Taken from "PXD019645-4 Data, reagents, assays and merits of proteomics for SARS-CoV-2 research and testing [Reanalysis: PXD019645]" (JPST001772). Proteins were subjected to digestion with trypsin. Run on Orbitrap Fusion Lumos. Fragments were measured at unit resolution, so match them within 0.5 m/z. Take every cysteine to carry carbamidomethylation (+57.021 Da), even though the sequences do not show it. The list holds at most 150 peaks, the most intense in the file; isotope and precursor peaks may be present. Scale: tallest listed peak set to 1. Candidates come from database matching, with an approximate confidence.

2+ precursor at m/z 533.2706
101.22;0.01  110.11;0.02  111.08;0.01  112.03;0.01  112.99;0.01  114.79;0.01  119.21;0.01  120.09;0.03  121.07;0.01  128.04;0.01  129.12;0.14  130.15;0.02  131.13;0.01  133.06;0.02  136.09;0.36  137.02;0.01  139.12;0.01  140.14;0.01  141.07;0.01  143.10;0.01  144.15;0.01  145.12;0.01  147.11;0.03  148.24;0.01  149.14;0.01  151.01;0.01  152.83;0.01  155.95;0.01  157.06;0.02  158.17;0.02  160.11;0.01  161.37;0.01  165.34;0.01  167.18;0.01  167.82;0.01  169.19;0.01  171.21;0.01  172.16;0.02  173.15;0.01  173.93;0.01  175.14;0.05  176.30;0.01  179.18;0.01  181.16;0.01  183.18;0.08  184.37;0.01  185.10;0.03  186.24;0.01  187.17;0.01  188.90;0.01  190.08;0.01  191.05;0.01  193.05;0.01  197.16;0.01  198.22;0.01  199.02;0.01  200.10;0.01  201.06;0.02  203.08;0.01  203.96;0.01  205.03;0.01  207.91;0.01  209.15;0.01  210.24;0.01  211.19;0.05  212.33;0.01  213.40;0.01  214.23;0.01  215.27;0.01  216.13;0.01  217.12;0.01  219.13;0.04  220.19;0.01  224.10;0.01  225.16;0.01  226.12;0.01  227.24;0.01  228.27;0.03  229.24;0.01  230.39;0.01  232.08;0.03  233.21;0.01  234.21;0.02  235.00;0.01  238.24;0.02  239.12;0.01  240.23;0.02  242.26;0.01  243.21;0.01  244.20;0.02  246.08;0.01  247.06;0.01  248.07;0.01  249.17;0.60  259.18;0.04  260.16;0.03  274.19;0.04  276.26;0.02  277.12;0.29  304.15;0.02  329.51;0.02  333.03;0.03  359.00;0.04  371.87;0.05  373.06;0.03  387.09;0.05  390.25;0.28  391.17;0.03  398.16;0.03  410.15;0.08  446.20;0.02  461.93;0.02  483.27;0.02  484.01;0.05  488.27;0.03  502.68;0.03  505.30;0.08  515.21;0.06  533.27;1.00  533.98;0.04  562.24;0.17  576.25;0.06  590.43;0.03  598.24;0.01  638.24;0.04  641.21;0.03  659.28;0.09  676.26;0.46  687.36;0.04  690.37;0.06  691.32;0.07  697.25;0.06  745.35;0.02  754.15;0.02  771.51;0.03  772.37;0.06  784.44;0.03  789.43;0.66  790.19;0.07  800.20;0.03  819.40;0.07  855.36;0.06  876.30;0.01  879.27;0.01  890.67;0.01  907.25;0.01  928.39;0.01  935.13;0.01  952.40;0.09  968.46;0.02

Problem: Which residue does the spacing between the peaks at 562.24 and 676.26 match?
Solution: The gap equals 114.02 and corresponds to asparagine (N), which has a residue mass of 114.04.

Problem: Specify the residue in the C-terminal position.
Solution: R, that is, arginine.

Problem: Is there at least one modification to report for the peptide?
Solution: No, there is none to report.

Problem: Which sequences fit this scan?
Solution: IYLNGDGTGR
Match probability: 0.99

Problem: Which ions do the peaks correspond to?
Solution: 136.09: immonium Y, 157.06: y1-18, 175.14: y1, 232.08: y2, 249.17: a2, 259.18: b2-18, 277.12: b2, 390.25: y4 or b3, 488.27: y5-17, 505.30: y5, 562.24: y6, 659.28: b6-17 or y7-17, 676.26: y7, 772.37: y8-17, 789.43: y8, 952.40: y9

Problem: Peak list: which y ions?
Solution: y1, y2, y5, y6, y7, y8 and y9.

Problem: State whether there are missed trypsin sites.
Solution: No, none.